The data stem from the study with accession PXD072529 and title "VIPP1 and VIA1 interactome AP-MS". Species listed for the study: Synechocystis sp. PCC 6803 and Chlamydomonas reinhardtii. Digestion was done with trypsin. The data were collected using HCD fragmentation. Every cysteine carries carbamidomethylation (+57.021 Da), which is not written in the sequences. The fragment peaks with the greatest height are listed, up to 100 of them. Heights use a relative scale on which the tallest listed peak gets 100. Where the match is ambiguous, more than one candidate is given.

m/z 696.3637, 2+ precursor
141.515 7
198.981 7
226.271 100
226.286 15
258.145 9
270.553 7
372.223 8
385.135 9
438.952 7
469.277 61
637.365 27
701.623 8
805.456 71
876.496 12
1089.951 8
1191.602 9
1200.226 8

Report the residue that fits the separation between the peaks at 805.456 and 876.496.
They sit 71.040 apart, and that matches alanine (A) (residue mass 71.037).

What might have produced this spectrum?
LSGEEAPAPAPPGAK
P(correct): 0.99

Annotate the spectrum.
258.145 = b3, 372.223 = y4, 469.277 = y5, 637.365 = y7, 805.456 = y9, 876.496 = y10, 1191.602 = y13

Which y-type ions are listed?
y4, y5, y7, y9, y10 and y13.

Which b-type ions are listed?
b3.

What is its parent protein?
CP-type G domain-containing protein (CHLRE_12g533050v5, A0A2K3D4Y7, Chlamydomonas reinhardtii), residues 590 to 604.

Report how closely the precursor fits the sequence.
The mass error is +2.6 ppm, as the calculated m/z is 696.3619.